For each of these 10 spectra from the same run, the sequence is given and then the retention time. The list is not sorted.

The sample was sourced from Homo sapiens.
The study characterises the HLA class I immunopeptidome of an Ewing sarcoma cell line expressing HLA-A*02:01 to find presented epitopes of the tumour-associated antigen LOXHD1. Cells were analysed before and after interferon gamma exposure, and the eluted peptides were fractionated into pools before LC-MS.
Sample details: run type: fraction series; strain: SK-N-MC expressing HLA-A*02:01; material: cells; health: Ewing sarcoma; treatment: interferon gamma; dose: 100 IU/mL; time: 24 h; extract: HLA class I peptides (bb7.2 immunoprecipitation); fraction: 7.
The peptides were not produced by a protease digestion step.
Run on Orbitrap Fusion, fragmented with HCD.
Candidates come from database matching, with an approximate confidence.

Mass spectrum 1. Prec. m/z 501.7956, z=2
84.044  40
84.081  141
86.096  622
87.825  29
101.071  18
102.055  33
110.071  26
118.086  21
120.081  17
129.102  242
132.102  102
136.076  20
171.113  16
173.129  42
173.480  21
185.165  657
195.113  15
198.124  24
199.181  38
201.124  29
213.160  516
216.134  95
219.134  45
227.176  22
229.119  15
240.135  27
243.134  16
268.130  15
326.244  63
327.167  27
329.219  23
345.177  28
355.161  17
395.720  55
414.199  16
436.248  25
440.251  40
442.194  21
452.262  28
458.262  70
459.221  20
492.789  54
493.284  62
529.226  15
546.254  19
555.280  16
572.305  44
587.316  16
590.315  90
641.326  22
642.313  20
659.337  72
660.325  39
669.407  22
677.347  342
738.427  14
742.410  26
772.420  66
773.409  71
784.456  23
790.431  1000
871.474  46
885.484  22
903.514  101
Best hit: VLLSKENSL
Confidence: 0.99
Matched peaks:
84.044  40 [imm(E-H2O)]
84.081  141 [imm(K-NH3)]
86.096  622 [imm(L/I)]
87.825  29 [unknown]
101.071  18 [unknown]
102.055  33 [imm(E)]
110.071  26 [unknown]
118.086  21 [unknown]
120.081  17 [unknown]
129.102  242 [unknown]
132.102  102 [y1]
136.076  20 [unknown]
171.113  16 [unknown]
173.129  42 [unknown]
173.480  21 [unknown]
185.165  657 [a2]
195.113  15 [unknown]
198.124  24 [int SK-H2O]
199.181  38 [int LL-CO]
201.124  29 [y2-H2O]
213.160  516 [b2]
216.134  95 [int SK]
219.134  45 [y2]
227.176  22 [int LL]
229.119  15 [unknown]
240.135  27 [unknown]
243.134  16 [unknown]
268.130  15 [unknown]
326.244  63 [b3]
327.167  27 [int SKE-H2O]
329.219  23 [int LSK]
345.177  28 [int SKE]
355.161  17 [unknown]
395.720  55 [y7^2]
414.199  16 [unknown]
436.248  25 [b8^2]
440.251  40 [unknown]
442.194  21 [unknown]
452.262  28 [y8^2]
458.262  70 [int LSKE]
459.221  20 [int SKEN]
492.789  54 [prec-H2O^2]
493.284  62 [prec-NH3^2]
529.226  15 [unknown]
546.254  19 [unknown]
555.280  16 [unknown]
572.305  44 [y5-H2O]
587.316  16 [unknown]
590.315  90 [y5]
641.326  22 [unknown]
642.313  20 [unknown]
659.337  72 [y6-H2O]
660.325  39 [y6-NH3]
669.407  22 [unknown]
677.347  342 [y6]
738.427  14 [unknown]
742.410  26 [unknown]
772.420  66 [y7-H2O]
773.409  71 [y7-NH3]
784.456  23 [b7]
790.431  1000 [y7]
871.474  46 [unknown]
885.484  22 [unknown]
903.514  101 [y8]
Eluted at 46.0 min

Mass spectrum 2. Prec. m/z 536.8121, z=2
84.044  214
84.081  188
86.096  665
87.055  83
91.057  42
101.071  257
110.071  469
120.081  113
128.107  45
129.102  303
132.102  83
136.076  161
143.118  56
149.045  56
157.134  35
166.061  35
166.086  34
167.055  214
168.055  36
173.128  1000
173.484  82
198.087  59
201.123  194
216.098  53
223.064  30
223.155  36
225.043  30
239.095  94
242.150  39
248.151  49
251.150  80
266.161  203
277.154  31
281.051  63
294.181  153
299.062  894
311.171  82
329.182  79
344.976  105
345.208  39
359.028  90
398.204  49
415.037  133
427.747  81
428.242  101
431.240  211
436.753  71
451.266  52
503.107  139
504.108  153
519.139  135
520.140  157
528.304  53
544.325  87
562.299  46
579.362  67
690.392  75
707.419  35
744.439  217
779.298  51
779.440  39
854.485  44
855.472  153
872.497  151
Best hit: SLQSIIHKF
Confidence: 0.99
Matched peaks:
84.044  214 [imm(Q-NH3)]
84.081  188 [imm(K-NH3)]
86.096  665 [imm(L/I)]
87.055  83 [unknown]
91.057  42 [unknown]
101.071  257 [imm(Q)]
110.071  469 [imm(H)]
120.081  113 [imm(F)]
128.107  45 [unknown]
129.102  303 [unknown]
132.102  83 [unknown]
136.076  161 [unknown]
143.118  56 [unknown]
149.045  56 [unknown]
157.134  35 [unknown]
166.061  35 [unknown]
166.086  34 [y1]
167.055  214 [unknown]
168.055  36 [unknown]
173.128  1000 [a2]
173.484  82 [unknown]
198.087  59 [int QS-H2O]
201.123  194 [b2]
216.098  53 [int QS]
223.064  30 [unknown]
223.155  36 [int IH-CO]
225.043  30 [unknown]
239.095  94 [unknown]
242.150  39 [int LQ]
248.151  49 [unknown]
251.150  80 [int IH]
266.161  203 [int HK]
277.154  31 [y2-NH3]
281.051  63 [unknown]
294.181  153 [y2]
299.062  894 [unknown]
311.171  82 [b3-H2O]
329.182  79 [b3]
344.976  105 [unknown]
345.208  39 [unknown]
359.028  90 [unknown]
398.204  49 [b4-H2O]
415.037  133 [unknown]
427.747  81 [y7-H2O^2]
428.242  101 [y7-NH3^2]
431.240  211 [y3]
436.753  71 [y7^2]
451.266  52 [int SIIH]
503.107  139 [unknown]
504.108  153 [unknown]
519.139  135 [unknown]
520.140  157 [unknown]
528.304  53 [unknown]
544.325  87 [y4]
562.299  46 [unknown]
579.362  67 [unknown]
690.392  75 [unknown]
707.419  35 [unknown]
744.439  217 [y6]
779.298  51 [unknown]
779.440  39 [b7]
854.485  44 [y7-H2O]
855.472  153 [y7-NH3]
872.497  151 [y7]
Eluted at 61.4 min

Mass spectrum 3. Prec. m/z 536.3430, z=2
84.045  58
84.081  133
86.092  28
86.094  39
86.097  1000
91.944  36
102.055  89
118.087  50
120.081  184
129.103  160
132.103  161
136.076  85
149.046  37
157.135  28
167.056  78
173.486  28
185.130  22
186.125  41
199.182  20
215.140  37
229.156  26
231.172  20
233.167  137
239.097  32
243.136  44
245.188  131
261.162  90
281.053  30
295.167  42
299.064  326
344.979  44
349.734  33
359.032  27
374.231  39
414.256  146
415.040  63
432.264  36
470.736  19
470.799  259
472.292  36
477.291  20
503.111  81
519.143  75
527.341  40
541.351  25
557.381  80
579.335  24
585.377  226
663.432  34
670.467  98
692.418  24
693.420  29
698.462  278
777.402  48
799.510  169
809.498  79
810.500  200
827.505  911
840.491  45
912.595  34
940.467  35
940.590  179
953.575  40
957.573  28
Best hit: RLTTLIELL
Confidence: 0.95
Matched peaks:
84.045  58 [imm(E-H2O)]
84.081  133 [unknown]
86.092  28 [unknown]
86.094  39 [unknown]
86.097  1000 [imm(L/I)]
91.944  36 [unknown]
102.055  89 [imm(E)]
118.087  50 [unknown]
120.081  184 [unknown]
129.103  160 [unknown]
132.103  161 [y1]
136.076  85 [unknown]
149.046  37 [unknown]
157.135  28 [unknown]
167.056  78 [unknown]
173.486  28 [unknown]
185.130  22 [unknown]
186.125  41 [unknown]
199.182  20 [unknown]
215.140  37 [int LT]
229.156  26 [unknown]
231.172  20 [unknown]
233.167  137 [unknown]
239.097  32 [unknown]
243.136  44 [int IE]
245.188  131 [y2]
261.162  90 [unknown]
281.053  30 [unknown]
295.167  42 [unknown]
299.064  326 [unknown]
344.979  44 [unknown]
349.734  33 [b6^2]
359.032  27 [unknown]
374.231  39 [y3]
414.256  146 [b7^2]
415.040  63 [unknown]
432.264  36 [unknown]
470.736  19 [unknown]
470.799  259 [b8^2]
472.292  36 [b4]
477.291  20 [unknown]
503.111  81 [unknown]
519.143  75 [unknown]
527.341  40 [prec-H2O^2]
541.351  25 [unknown]
557.381  80 [a5]
579.335  24 [unknown]
585.377  226 [b5]
663.432  34 [unknown]
670.467  98 [a6]
692.418  24 [unknown]
693.420  29 [unknown]
698.462  278 [b6]
777.402  48 [unknown]
799.510  169 [a7]
809.498  79 [b7-H2O]
810.500  200 [unknown]
827.505  911 [b7]
840.491  45 [unknown]
912.595  34 [a8]
940.467  35 [unknown]
940.590  179 [b8]
953.575  40 [unknown]
957.573  28 [unknown]
Eluted at 99.6 min

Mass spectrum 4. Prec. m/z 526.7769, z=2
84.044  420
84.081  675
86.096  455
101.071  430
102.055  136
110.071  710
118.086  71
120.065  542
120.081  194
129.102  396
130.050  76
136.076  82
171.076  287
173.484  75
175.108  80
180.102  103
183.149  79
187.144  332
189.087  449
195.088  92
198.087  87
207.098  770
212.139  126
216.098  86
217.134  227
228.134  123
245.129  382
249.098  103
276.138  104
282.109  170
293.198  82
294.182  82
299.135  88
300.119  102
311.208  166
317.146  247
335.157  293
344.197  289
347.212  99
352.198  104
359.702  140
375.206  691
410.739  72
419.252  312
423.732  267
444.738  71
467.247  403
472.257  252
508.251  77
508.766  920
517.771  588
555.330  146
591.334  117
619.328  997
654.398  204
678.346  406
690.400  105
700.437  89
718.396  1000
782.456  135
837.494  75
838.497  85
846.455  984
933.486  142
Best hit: KM(ox)VPFVQST
Confidence: 0.99
Matched peaks:
84.044  420 [imm(Q-NH3)]
84.081  675 [imm(K-NH3)]
86.096  455 [unknown]
101.071  430 [imm(Q)]
102.055  136 [y1-H2O]
110.071  710 [unknown]
118.086  71 [unknown]
120.065  542 [y1]
120.081  194 [imm(F)]
129.102  396 [unknown]
130.050  76 [unknown]
136.076  82 [unknown]
171.076  287 [unknown]
173.484  75 [unknown]
175.108  80 [unknown]
180.102  103 [unknown]
183.149  79 [unknown]
187.144  332 [unknown]
189.087  449 [y2-H2O]
195.088  92 [unknown]
198.087  87 [int QS-H2O]
207.098  770 [y2]
212.139  126 [b2-CH4SO]
216.098  86 [int QS]
217.134  227 [int PF-CO]
228.134  123 [int VQ]
245.129  382 [int PF]
249.098  103 [unknown]
276.138  104 [b2]
282.109  170 [unknown]
293.198  82 [unknown]
294.182  82 [unknown]
299.135  88 [unknown]
300.119  102 [unknown]
311.208  166 [b3-CH4SO]
317.146  247 [y3-H2O]
335.157  293 [y3]
344.197  289 [int VPF]
347.212  99 [a3]
352.198  104 [unknown]
359.702  140 [b6^2]
375.206  691 [b3]
410.739  72 [unknown]
419.252  312 [unknown]
423.732  267 [b7^2]
444.738  71 [unknown]
467.247  403 [b8^2]
472.257  252 [b4]
508.251  77 [unknown]
508.766  920 [unknown]
517.771  588 [prec-H2O^2]
555.330  146 [b5-CH4SO]
591.334  117 [a5]
619.328  997 [b5]
654.398  204 [b6-CH4SO]
678.346  406 [y6]
690.400  105 [a6]
700.437  89 [unknown]
718.396  1000 [b6]
782.456  135 [b7-CH4SO]
837.494  75 [unknown]
838.497  85 [unknown]
846.455  984 [b7]
933.486  142 [b8]
Eluted at 41.1 min

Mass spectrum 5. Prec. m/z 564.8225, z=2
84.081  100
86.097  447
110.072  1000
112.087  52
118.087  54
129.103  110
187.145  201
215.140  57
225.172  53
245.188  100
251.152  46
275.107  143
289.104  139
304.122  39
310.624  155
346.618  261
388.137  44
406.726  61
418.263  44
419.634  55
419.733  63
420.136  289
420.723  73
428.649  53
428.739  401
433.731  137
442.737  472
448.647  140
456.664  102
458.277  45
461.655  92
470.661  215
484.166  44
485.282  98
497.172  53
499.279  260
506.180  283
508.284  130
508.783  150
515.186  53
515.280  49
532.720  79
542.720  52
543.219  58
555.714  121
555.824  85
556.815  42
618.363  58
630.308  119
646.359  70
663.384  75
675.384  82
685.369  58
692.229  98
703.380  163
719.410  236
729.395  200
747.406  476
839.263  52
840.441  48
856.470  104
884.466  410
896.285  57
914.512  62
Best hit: TLSRSTTHLI
Confidence: 0.98
Matched peaks:
84.081  100 [unknown]
86.097  447 [imm(L/I)]
110.072  1000 [imm(H)]
112.087  52 [imm(R-NH3)]
118.087  54 [unknown]
129.103  110 [unknown]
187.145  201 [a2]
215.140  57 [b2]
225.172  53 [unknown]
245.188  100 [y2]
251.152  46 [int HL]
275.107  143 [unknown]
289.104  139 [unknown]
304.122  39 [unknown]
310.624  155 [unknown]
346.618  261 [unknown]
388.137  44 [unknown]
406.726  61 [unknown]
418.263  44 [unknown]
419.634  55 [unknown]
419.733  63 [unknown]
420.136  289 [unknown]
420.723  73 [unknown]
428.649  53 [unknown]
428.739  401 [unknown]
433.731  137 [b8-H2O^2]
442.737  472 [b8^2]
448.647  140 [unknown]
456.664  102 [unknown]
458.277  45 [b4]
461.655  92 [unknown]
470.661  215 [unknown]
484.166  44 [unknown]
485.282  98 [unknown]
497.172  53 [unknown]
499.279  260 [b9^2]
506.180  283 [unknown]
508.284  130 [unknown]
508.783  150 [unknown]
515.186  53 [unknown]
515.280  49 [unknown]
532.720  79 [unknown]
542.720  52 [unknown]
543.219  58 [unknown]
555.714  121 [unknown]
555.824  85 [prec-H2O^2]
556.815  42 [unknown]
618.363  58 [a6]
630.308  119 [unknown]
646.359  70 [b6]
663.384  75 [unknown]
675.384  82 [unknown]
685.369  58 [unknown]
692.229  98 [unknown]
703.380  163 [unknown]
719.410  236 [a7]
729.395  200 [b7-H2O]
747.406  476 [b7]
839.263  52 [unknown]
840.441  48 [unknown]
856.470  104 [a8]
884.466  410 [b8]
896.285  57 [unknown]
914.512  62 [y8]
Eluted at 37.8 min

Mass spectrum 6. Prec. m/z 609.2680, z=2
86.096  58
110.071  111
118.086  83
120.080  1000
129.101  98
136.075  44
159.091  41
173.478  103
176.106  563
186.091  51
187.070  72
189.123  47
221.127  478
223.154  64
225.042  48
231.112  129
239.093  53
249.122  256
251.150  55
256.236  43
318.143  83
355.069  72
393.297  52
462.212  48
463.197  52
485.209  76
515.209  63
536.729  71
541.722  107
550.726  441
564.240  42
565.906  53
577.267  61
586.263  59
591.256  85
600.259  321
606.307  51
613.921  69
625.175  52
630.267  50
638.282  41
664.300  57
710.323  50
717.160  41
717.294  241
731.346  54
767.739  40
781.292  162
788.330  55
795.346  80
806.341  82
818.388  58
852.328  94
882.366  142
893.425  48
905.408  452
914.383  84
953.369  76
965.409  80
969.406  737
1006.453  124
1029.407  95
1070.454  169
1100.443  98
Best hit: FTSSMRGM(ox)DAV
Confidence: 0.98
Matched peaks:
86.096  58 [unknown]
110.071  111 [unknown]
118.086  83 [y1]
120.080  1000 [imm(F)]
129.101  98 [unknown]
136.075  44 [unknown]
159.091  41 [unknown]
173.478  103 [unknown]
176.106  563 [unknown]
186.091  51 [unknown]
187.070  72 [int DA]
189.123  47 [y2]
221.127  478 [a2]
223.154  64 [unknown]
225.042  48 [unknown]
231.112  129 [b2-H2O]
239.093  53 [unknown]
249.122  256 [b2]
251.150  55 [unknown]
256.236  43 [unknown]
318.143  83 [b3-H2O]
355.069  72 [unknown]
393.297  52 [unknown]
462.212  48 [int SSMR]
463.197  52 [unknown]
485.209  76 [y9^2]
515.209  63 [b9^2]
536.729  71 [unknown]
541.722  107 [b10-H2O^2]
550.726  441 [b10^2]
564.240  42 [unknown]
565.906  53 [unknown]
577.267  61 [prec-CH4SO^2]
586.263  59 [unknown]
591.256  85 [unknown]
600.259  321 [prec-H2O^2]
606.307  51 [unknown]
613.921  69 [unknown]
625.175  52 [unknown]
630.267  50 [unknown]
638.282  41 [unknown]
664.300  57 [y6]
710.323  50 [b6]
717.160  41 [unknown]
717.294  241 [unknown]
731.346  54 [y7-CH4SO]
767.739  40 [unknown]
781.292  162 [unknown]
788.330  55 [unknown]
795.346  80 [y7]
806.341  82 [unknown]
818.388  58 [unknown]
852.328  94 [unknown]
882.366  142 [y8]
893.425  48 [unknown]
905.408  452 [y9-CH4SO]
914.383  84 [b8]
953.369  76 [unknown]
965.409  80 [b9-CH4SO]
969.406  737 [y9]
1006.453  124 [y10-CH4SO]
1029.407  95 [b9]
1070.454  169 [y10]
1100.443  98 [b10]
Eluted at 36.2 min

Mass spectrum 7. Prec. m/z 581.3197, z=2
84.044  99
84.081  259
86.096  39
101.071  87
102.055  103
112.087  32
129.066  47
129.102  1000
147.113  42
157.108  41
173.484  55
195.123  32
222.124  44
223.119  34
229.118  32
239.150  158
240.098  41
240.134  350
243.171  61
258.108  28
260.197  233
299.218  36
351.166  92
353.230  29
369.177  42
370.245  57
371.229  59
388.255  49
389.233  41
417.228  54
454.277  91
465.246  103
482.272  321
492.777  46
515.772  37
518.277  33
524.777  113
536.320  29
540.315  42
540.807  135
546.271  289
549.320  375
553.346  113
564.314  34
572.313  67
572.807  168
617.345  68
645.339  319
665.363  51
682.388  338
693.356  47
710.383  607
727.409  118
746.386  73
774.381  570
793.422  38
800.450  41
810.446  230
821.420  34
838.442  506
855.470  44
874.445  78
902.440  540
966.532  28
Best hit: RM(ox)IEVEQKL
Confidence: 0.99
Matched peaks:
84.044  99 [imm(E-H2O)]
84.081  259 [imm(K-NH3)]
86.096  39 [imm(L/I)]
101.071  87 [imm(Q)]
102.055  103 [imm(E)]
112.087  32 [imm(R-NH3)]
129.066  47 [unknown]
129.102  1000 [unknown]
147.113  42 [unknown]
157.108  41 [unknown]
173.484  55 [unknown]
195.123  32 [unknown]
222.124  44 [unknown]
223.119  34 [unknown]
229.118  32 [unknown]
239.150  158 [unknown]
240.098  41 [unknown]
240.134  350 [unknown]
243.171  61 [y2-NH3]
258.108  28 [unknown]
260.197  233 [y2]
299.218  36 [unknown]
351.166  92 [unknown]
353.230  29 [b3-CH4SO]
369.177  42 [unknown]
370.245  57 [y3-H2O]
371.229  59 [y3-NH3]
388.255  49 [y3]
389.233  41 [a3]
417.228  54 [b3]
454.277  91 [unknown]
465.246  103 [unknown]
482.272  321 [b4-CH4SO]
492.777  46 [unknown]
515.772  37 [b8^2]
518.277  33 [a4]
524.777  113 [unknown]
536.320  29 [unknown]
540.315  42 [unknown]
540.807  135 [unknown]
546.271  289 [b4]
549.320  375 [prec-CH4SO^2]
553.346  113 [unknown]
564.314  34 [unknown]
572.313  67 [prec-H2O^2]
572.807  168 [prec-NH3^2]
617.345  68 [a5]
645.339  319 [b5]
665.363  51 [unknown]
682.388  338 [unknown]
693.356  47 [unknown]
710.383  607 [b6-CH4SO]
727.409  118 [unknown]
746.386  73 [a6]
774.381  570 [b6]
793.422  38 [unknown]
800.450  41 [unknown]
810.446  230 [unknown]
821.420  34 [unknown]
838.442  506 [b7-CH4SO]
855.470  44 [unknown]
874.445  78 [a7]
902.440  540 [b7]
966.532  28 [b8-CH4SO]
Eluted at 34.3 min

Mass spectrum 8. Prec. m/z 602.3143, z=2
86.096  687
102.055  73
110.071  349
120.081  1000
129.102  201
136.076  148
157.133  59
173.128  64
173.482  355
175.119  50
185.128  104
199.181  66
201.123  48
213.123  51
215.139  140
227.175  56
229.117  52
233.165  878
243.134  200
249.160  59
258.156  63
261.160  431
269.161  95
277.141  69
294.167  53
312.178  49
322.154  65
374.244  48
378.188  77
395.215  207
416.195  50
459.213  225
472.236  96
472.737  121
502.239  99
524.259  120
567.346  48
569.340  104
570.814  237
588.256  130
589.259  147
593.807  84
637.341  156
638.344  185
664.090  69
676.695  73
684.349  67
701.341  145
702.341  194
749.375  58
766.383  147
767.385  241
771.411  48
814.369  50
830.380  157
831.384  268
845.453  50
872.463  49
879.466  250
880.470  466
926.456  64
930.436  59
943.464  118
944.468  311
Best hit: FLLELEHRM(ox)
Confidence: 0.99
Matched peaks:
86.096  687 [imm(L/I)]
102.055  73 [imm(E)]
110.071  349 [imm(H)]
120.081  1000 [imm(F)]
129.102  201 [unknown]
136.076  148 [unknown]
157.133  59 [unknown]
173.128  64 [unknown]
173.482  355 [unknown]
175.119  50 [unknown]
185.128  104 [unknown]
199.181  66 [int LL-CO]
201.123  48 [unknown]
213.123  51 [unknown]
215.139  140 [int LE-CO]
227.175  56 [int LL]
229.117  52 [unknown]
233.165  878 [a2]
243.134  200 [int LE]
249.160  59 [unknown]
258.156  63 [y2-CH4SO]
261.160  431 [b2]
269.161  95 [unknown]
277.141  69 [unknown]
294.167  53 [int HR]
312.178  49 [unknown]
322.154  65 [y2]
374.244  48 [b3]
378.188  77 [unknown]
395.215  207 [y3-CH4SO]
416.195  50 [unknown]
459.213  225 [y3]
472.236  96 [y7^2]
472.737  121 [unknown]
502.239  99 [unknown]
524.259  120 [y4-CH4SO]
567.346  48 [unknown]
569.340  104 [unknown]
570.814  237 [unknown]
588.256  130 [y4]
589.259  147 [unknown]
593.807  84 [unknown]
637.341  156 [y5-CH4SO]
638.344  185 [unknown]
664.090  69 [unknown]
676.695  73 [unknown]
684.349  67 [unknown]
701.341  145 [y5]
702.341  194 [unknown]
749.375  58 [unknown]
766.383  147 [y6-CH4SO]
767.385  241 [unknown]
771.411  48 [unknown]
814.369  50 [unknown]
830.380  157 [y6]
831.384  268 [unknown]
845.453  50 [unknown]
872.463  49 [unknown]
879.466  250 [y7-CH4SO]
880.470  466 [unknown]
926.456  64 [unknown]
930.436  59 [unknown]
943.464  118 [y7]
944.468  311 [unknown]
Eluted at 58.6 min

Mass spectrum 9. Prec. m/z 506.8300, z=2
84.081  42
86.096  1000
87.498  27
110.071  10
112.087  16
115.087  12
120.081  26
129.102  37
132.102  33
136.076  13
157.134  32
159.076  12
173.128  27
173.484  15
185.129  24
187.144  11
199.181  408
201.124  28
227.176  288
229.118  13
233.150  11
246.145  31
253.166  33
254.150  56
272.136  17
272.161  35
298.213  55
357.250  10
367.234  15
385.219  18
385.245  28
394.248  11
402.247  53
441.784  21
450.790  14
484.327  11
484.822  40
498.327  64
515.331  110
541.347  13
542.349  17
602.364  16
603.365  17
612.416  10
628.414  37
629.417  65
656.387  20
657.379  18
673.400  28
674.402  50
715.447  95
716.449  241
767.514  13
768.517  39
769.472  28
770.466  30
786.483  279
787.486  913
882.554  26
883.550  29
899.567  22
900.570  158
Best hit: ILASLLRNL
Confidence: 0.99
Matched peaks:
84.081  42 [unknown]
86.096  1000 [imm(L/I)]
87.498  27 [unknown]
110.071  10 [unknown]
112.087  16 [imm(R-NH3)]
115.087  12 [unknown]
120.081  26 [unknown]
129.102  37 [unknown]
132.102  33 [y1]
136.076  13 [unknown]
157.134  32 [int LA-CO]
159.076  12 [int AS]
173.128  27 [int SL-CO]
173.484  15 [unknown]
185.129  24 [int LA]
187.144  11 [unknown]
199.181  408 [a2]
201.124  28 [int SL]
227.176  288 [b2]
229.118  13 [y2-NH3]
233.150  11 [unknown]
246.145  31 [y2]
253.166  33 [unknown]
254.150  56 [int LAS-H2O]
272.136  17 [unknown]
272.161  35 [int LAS]
298.213  55 [b3]
357.250  10 [a4]
367.234  15 [b4-H2O]
385.219  18 [y3-NH3]
385.245  28 [b4]
394.248  11 [unknown]
402.247  53 [y3]
441.784  21 [unknown]
450.790  14 [unknown]
484.327  11 [unknown]
484.822  40 [unknown]
498.327  64 [b5]
515.331  110 [y4]
541.347  13 [unknown]
542.349  17 [unknown]
602.364  16 [unknown]
603.365  17 [unknown]
612.416  10 [unknown]
628.414  37 [y5]
629.417  65 [unknown]
656.387  20 [unknown]
657.379  18 [unknown]
673.400  28 [unknown]
674.402  50 [unknown]
715.447  95 [y6]
716.449  241 [unknown]
767.514  13 [b7]
768.517  39 [unknown]
769.472  28 [unknown]
770.466  30 [unknown]
786.483  279 [y7]
787.486  913 [unknown]
882.554  26 [unknown]
883.550  29 [unknown]
899.567  22 [y8]
900.570  158 [unknown]
Eluted at 85.2 min

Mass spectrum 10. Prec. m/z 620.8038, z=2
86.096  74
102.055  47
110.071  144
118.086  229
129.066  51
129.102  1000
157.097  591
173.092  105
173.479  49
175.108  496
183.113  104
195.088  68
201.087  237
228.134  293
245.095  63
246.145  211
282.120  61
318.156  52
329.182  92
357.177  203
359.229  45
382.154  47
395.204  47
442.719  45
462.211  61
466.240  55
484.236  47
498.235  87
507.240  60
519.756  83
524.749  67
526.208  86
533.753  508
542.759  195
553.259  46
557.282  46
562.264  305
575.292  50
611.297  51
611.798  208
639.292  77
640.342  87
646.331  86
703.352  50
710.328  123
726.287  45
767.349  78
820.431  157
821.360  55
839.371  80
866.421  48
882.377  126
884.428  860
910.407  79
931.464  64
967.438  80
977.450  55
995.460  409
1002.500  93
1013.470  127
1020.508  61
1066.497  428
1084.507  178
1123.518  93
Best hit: GVAEPM(ox)HGSLAGV
Confidence: 0.99
Matched peaks:
86.096  74 [imm(L/I)]
102.055  47 [imm(E)]
110.071  144 [imm(H)]
118.086  229 [y1]
129.066  51 [int AG]
129.102  1000 [a2]
157.097  591 [b2]
173.092  105 [int AE-CO]
173.479  49 [unknown]
175.108  496 [y2]
183.113  104 [unknown]
195.088  68 [int HG]
201.087  237 [int AE]
228.134  293 [b3]
245.095  63 [int PM(ox)]
246.145  211 [y3]
282.120  61 [int HGS]
318.156  52 [unknown]
329.182  92 [a4]
357.177  203 [b4]
359.229  45 [y4]
382.154  47 [int PM(ox)H]
395.204  47 [int HGSL]
442.719  45 [y9^2]
462.211  61 [unknown]
466.240  55 [unknown]
484.236  47 [unknown]
498.235  87 [b10^2]
507.240  60 [y10^2]
519.756  83 [unknown]
524.749  67 [b11-H2O^2]
526.208  86 [int PM(ox)HGS]
533.753  508 [b11^2]
542.759  195 [y11^2]
553.259  46 [b12-H2O^2]
557.282  46 [unknown]
562.264  305 [b12^2]
575.292  50 [unknown]
611.297  51 [unknown]
611.798  208 [prec-H2O^2]
639.292  77 [int PM(ox)HGSL]
640.342  87 [y7]
646.331  86 [unknown]
703.352  50 [unknown]
710.328  123 [unknown]
726.287  45 [unknown]
767.349  78 [unknown]
820.431  157 [y9-CH4SO]
821.360  55 [unknown]
839.371  80 [unknown]
866.421  48 [y9-H2O]
882.377  126 [b9]
884.428  860 [y9]
910.407  79 [unknown]
931.464  64 [b10-CH4SO]
967.438  80 [unknown]
977.450  55 [b10-H2O]
995.460  409 [b10]
1002.500  93 [b11-CH4SO]
1013.470  127 [y10]
1020.508  61 [y11-CH4SO]
1066.497  428 [b11]
1084.507  178 [y11]
1123.518  93 [b12]
Eluted at 42.0 min